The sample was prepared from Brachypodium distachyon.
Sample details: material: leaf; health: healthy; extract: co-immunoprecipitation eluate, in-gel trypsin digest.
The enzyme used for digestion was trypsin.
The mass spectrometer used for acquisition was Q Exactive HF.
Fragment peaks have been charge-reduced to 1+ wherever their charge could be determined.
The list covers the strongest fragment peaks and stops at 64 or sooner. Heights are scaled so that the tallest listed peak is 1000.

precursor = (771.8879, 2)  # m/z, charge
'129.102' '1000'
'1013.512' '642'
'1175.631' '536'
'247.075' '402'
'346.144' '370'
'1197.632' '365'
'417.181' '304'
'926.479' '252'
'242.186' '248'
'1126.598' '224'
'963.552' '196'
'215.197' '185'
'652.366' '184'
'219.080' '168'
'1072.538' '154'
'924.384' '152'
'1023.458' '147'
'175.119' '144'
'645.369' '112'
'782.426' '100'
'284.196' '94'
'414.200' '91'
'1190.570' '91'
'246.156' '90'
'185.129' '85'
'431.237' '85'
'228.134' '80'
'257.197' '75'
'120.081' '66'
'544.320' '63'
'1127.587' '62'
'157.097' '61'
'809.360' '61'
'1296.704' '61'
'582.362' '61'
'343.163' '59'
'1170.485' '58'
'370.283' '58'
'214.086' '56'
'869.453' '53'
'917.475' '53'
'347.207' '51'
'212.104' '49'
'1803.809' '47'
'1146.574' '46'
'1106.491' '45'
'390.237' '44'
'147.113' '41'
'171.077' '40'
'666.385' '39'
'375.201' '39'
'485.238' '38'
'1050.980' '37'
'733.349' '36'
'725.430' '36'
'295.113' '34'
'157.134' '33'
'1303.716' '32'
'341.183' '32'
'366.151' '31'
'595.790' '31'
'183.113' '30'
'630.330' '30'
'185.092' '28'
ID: DMVALSGSHTIGQAR (prob. 50%); else DMVALSGSHTLGQAR (prob. 50%)
Observed mass: 1541.761 Da
Peak annotations (best match): 175.119 y1; 246.156 y2; 431.237 y4; 544.320 y5; 645.369 y6; 782.426 y7; 869.453 y8; 926.479 y9; 1013.512 y10; 1126.598 y11; 1197.632 y12; 1296.704 y13; 247.075 b2; 346.144 b3; 417.181 b4; 219.080 a2; 157.134 internal-AL-CO; 185.129 internal-AL; 284.196 internal-VAL